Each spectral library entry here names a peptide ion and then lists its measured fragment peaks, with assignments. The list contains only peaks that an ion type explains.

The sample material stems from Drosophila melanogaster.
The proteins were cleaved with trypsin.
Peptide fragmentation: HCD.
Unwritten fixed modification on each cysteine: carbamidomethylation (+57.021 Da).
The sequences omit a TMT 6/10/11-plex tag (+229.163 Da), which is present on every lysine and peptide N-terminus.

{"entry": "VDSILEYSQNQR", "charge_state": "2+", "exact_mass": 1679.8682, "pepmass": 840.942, "peak_list": {"136.076": [39, "Imm-Y"],"158.093": [19, "y1-NH3"],"175.119": [48, "y1"],"230.170": [100, "cleaved tag"],"301.244": [18, "a1"],"329.238": [18, "b1"],"400.194": [12, "y3-NH3"],"417.218": [9, "y3"],"444.266": [40, "b2"],"531.298": [44, "b3"],"616.387": [25, "a4"],"644.382": [36, "b4"],"757.468": [16, "b5"],"795.374": [15, "y6"],"886.509": [24, "b6"],"1237.620": [20, "y10"]}}
Probability correct: 0.99

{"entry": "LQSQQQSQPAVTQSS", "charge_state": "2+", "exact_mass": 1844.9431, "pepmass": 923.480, "peak_list": {"141.102": [31, "internal PA-CO"],"169.097": [99, "internal PA"],"175.072": [5, "y2-H2O"],"183.113": [5, "internal VT-H2O"],"193.082": [4, "y2"],"198.088": [16, "internal QS-H2O"],"201.124": [10, "internal VT"],"202.119": [6, "internal TQ-CO"],"212.103": [10, "internal TQ-H2O"],"216.098": [23, "internal QS"],"230.114": [73, "internal TQ"],"230.170": [25, "cleaved tag"],"254.150": [5, "internal AVT-H2O"],"257.125": [11, "internal QQ"],"268.166": [39, "internal PAV"],"272.161": [4, "internal AVT"],"297.157": [5, "internal QPA"],"303.130": [22, "y3-H2O"],"311.172": [7, "internal VTQ-H2O"],"315.260": [8, "a1"],"317.146": [15, "internal TQS"],"321.141": [9, "y3"],"326.146": [9, "internal QSQ-H2O"],"329.182": [5, "internal VTQ"],"343.255": [25, "b1"],"344.157": [8, "internal QSQ"],"369.214": [15, "internal PAVT"],"404.178": [8, "y4-H2O"],"405.162": [7, "y4-NH3"],"422.189": [8, "y4"],"443.319": [5, "a2"],"471.314": [55, "b2"],"497.272": [11, "internal PAVTQ"],"530.351": [7, "a3"],"540.335": [4, "b3-H2O"],"558.346": [34, "b3"],"658.411": [18, "a4"],"668.395": [10, "b4-H2O"],"686.405": [80, "b4"],"689.347": [12, "y7"],"786.470": [21, "a5"],"814.464": [91, "b5"],"914.528": [22, "a6"],"925.498": [5, "b6-NH3"],"942.523": [76, "b6"],"1001.560": [15, "a7"],"1011.544": [28, "b7-H2O"],"1012.529": [7, "b7-NH3"],"1029.555": [67, "b7"],"1129.619": [44, "a8"],"1139.603": [33, "b8-H2O"],"1140.589": [15, "b8-NH3"],"1157.614": [100, "b8"],"1254.665": [6, "b9"],"1297.708": [11, "a10"],"1308.677": [5, "b10-NH3"],"1325.703": [20, "b10"],"1396.778": [6, "a11"],"1424.773": [8, "b11"]}}
Probability correct: 0.99

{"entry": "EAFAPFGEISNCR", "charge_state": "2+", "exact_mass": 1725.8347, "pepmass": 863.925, "peak_list": {"120.081": [23, "Imm-F"],"158.093": [15, "y1-NH3"],"175.119": [24, "y1"],"230.170": [100, "cleaved tag"],"302.150": [27, "internal PFG"],"318.123": [16, "y2-NH3"],"331.218": [47, "a1"],"359.212": [53, "b1"],"402.255": [23, "a2"],"430.250": [56, "b2"],"431.193": [34, "internal PFGE"],"449.193": [10, "y3"],"549.324": [16, "a3"],"577.319": [39, "b3"],"648.355": [43, "b4"]}}
Probability correct: 0.99

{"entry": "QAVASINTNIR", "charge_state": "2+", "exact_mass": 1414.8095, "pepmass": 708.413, "peak_list": {"112.087": [11, "Imm-R-NH3"],"157.109": [4, "y1-H2O"],"158.093": [17, "y1-NH3"],"159.077": [4, "internal AS"],"171.113": [6, "internal AV"],"173.129": [5, "internal SI-CO"],"175.119": [76, "y1"],"183.113": [4, "internal SI-H2O"],"188.103": [5, "internal NT-CO"],"198.088": [5, "internal NT-H2O"],"200.140": [7, "internal IN-CO"],"201.124": [5, "internal SI"],"216.098": [20, "internal NT"],"228.135": [8, "internal IN"],"230.171": [100, "cleaved tag"],"271.177": [13, "y2-NH3"],"288.204": [12, "y2"],"311.172": [9, "internal INT-H2O"],"315.166": [4, "internal SIN"],"329.183": [7, "internal INT"],"330.235": [44, "a1"],"358.230": [68, "b1"],"385.220": [16, "y3-NH3"],"386.205": [4, "internal ASIN"],"401.272": [18, "a2"],"402.248": [5, "y3"],"429.267": [52, "b2"],"443.226": [4, "internal INTN"],"486.268": [6, "y4-NH3"],"500.341": [12, "a3"],"503.295": [8, "y4"],"528.336": [44, "b3"],"599.373": [40, "b4"],"600.313": [7, "y5-NH3"],"617.339": [7, "y5"],"658.409": [6, "a5"],"668.394": [20, "b5-H2O"],"686.405": [48, "b5"],"699.411": [4, "parent-H2O²⁺"],"699.903": [11, "parent-NH3²⁺"],"730.424": [7, "y6"],"771.496": [7, "a6"],"781.479": [10, "b6-H2O"],"799.489": [25, "b6"],"817.457": [17, "y7"],"888.493": [37, "y8"],"913.533": [21, "b7"],"986.584": [4, "a8"],"987.560": [27, "y9"],"996.568": [4, "b8-H2O"],"1014.580": [7, "b8"],"1040.588": [4, "y10-H2O"],"1058.598": [64, "y10"],"1128.629": [9, "b9"]}}
Probability correct: 0.99

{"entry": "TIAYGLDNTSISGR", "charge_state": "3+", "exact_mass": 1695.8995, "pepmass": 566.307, "peak_list": {"112.087": [7, "Imm-R-NH3"],"136.076": [100, "Imm-Y"],"143.118": [19, "internal GL-CO"],"158.093": [18, "y1-NH3"],"171.113": [8, "internal GL"],"173.129": [11, "internal SI-CO"],"175.119": [29, "y1"],"183.113": [5, "internal SI-H2O"],"201.123": [10, "internal SI"],"215.114": [4, "y2-NH3"],"216.098": [7, "internal NT"],"221.093": [3, "internal YG"],"229.119": [4, "internal LD"],"230.078": [5, "internal DN"],"230.170": [40, "cleaved tag"],"232.141": [6, "y2"],"240.135": [4, "internal ISG-H2O"],"258.145": [3, "internal ISG"],"302.146": [11, "y3-NH3"],"303.223": [4, "a1"],"319.173": [22, "y3"],"331.218": [27, "b1"],"416.308": [8, "a2"],"426.292": [3, "b2-H2O"],"432.257": [17, "y4"],"444.303": [44, "b2"],"487.346": [9, "a3"],"515.340": [89, "b3"],"519.289": [35, "y5"],"602.327": [3, "y6-H2O"],"620.337": [14, "y6"],"650.410": [9, "a4"],"678.404": [29, "b4"],"716.370": [7, "y7-H2O"],"717.354": [10, "y7-NH3"],"734.379": [17, "y7"],"735.426": [71, "b5"],"831.398": [5, "y8-H2O"],"832.380": [10, "y8-NH3"],"848.510": [5, "b6"],"849.407": [15, "y8"],"963.537": [10, "b7"]}}
Probability correct: 0.99